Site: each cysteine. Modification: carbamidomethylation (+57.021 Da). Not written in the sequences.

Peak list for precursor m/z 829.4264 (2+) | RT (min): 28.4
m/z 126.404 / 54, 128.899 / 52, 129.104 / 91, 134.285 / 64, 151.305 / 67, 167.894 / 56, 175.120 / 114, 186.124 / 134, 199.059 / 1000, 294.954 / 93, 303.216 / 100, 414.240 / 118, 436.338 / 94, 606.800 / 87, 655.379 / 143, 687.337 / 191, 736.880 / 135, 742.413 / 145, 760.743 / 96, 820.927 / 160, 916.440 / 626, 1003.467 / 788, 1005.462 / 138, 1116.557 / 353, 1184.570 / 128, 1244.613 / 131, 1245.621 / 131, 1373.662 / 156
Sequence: GKVEQLSPEEEEKR [0.99]
Modified residues: none | Chemical formula: C69H116N20O27 | Matched intensity: 57% | Bond coverage: 8 of 13 | Protein's organism: Homo sapiens | Measured neutral mass: 1656.838 Da | Stretches of unproven order: G1-K2, P8-E12
Labelled peaks: 175.12 y1, 186.12 b2, 303.22 y2, 414.24 b4, 655.38 b6, 687.34 y11²⁺, 742.41 b7, 916.44 y7, 1003.47 y8, 1116.56 y9, 1244.61 y10, 1245.62 y10 isotope, 1373.66 y11

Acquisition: Material from Homo sapiens was analysed. Digestion: trypsin. Fragmentation by HCD.